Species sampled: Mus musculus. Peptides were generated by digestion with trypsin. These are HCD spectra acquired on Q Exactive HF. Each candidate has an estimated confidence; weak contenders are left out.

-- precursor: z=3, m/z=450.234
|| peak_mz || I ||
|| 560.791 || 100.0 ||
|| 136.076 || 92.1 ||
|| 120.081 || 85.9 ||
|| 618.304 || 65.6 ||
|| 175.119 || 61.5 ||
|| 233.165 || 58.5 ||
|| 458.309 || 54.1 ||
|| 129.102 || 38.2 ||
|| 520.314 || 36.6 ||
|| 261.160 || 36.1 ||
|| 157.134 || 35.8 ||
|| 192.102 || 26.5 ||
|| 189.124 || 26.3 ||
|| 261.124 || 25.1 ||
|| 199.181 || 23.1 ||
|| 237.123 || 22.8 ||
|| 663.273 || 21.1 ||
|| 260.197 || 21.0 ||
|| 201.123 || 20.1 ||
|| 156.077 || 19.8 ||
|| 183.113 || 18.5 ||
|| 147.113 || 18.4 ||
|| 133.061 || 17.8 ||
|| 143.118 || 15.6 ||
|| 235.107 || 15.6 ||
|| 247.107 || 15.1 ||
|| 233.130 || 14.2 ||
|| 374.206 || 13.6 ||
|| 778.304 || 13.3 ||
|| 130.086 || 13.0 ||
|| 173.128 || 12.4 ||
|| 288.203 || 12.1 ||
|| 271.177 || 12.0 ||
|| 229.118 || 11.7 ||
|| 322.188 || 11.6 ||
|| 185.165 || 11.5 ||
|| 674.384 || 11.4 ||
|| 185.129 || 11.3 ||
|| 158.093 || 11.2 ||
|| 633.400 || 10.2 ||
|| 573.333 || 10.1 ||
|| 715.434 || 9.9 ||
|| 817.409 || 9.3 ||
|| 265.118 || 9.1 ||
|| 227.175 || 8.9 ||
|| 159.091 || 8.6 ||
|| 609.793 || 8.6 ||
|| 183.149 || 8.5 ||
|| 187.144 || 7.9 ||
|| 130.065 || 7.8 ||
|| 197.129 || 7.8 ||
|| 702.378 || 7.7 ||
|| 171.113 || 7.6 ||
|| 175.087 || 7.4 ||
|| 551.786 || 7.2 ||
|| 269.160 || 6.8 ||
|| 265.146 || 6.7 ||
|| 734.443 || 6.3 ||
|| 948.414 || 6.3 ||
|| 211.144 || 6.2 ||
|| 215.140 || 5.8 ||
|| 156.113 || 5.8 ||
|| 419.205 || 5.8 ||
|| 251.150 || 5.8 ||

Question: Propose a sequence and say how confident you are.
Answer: IDFRDEDGLLR, probability 99%

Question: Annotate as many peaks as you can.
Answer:
120.081	imm F
158.093	y_1-NH3
175.119	y_1
201.123	a_2
229.118	b_2
271.177	y_2-NH3
288.203	y_2
419.205	DFR internal
458.309	y_4
551.786	y_9-H2O^2+
560.791	y_9^2+
573.333	y_5
609.793	y_10-NH3^2+
618.304	y_10^2+
702.378	y_6
817.409	y_7
948.414	b_8